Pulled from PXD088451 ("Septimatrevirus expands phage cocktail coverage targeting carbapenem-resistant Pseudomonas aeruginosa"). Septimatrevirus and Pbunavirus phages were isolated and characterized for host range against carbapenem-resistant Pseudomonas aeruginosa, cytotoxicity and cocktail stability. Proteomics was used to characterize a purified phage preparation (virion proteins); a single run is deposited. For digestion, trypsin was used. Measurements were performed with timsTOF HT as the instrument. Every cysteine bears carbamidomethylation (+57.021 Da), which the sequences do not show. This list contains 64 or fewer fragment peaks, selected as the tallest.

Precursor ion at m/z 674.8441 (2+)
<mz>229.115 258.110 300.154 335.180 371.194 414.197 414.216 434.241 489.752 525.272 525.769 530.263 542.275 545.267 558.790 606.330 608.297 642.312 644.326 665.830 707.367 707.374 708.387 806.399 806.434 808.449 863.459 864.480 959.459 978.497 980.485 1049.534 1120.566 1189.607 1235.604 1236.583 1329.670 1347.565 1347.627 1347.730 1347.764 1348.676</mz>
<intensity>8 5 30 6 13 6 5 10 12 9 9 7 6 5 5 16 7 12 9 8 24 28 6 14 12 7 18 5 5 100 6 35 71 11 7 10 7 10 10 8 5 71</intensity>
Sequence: IDAAN[Deamidated]GVTTAVGMK
ID confidence: 99%
Calculated monoisotopic mass: 1347.6704 Da
Error: +2.4 ppm
Matched intensity: 73%
Bonds covered: 10 of 13
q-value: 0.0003
Order not fixed by the main ion series: T9-A10, G12-K14
Assignments:
y_10: 978.497
y_12: 1120.566
p: 1348.676
y_11: 1049.534
b_3: 300.154
y_7: 707.374
y_9: 863.459
y_6: 606.330
b_4: 371.194
b_7: 642.312
y_8: 806.434
y_10(2+): 489.752
y_4: 434.241
y_11(2+) 13C: 525.769
y_11(2+): 525.272
p-H2O(2+): 665.830
b_2: 229.115
y_13: 1235.604
y_3: 335.180
internal DAA: 258.110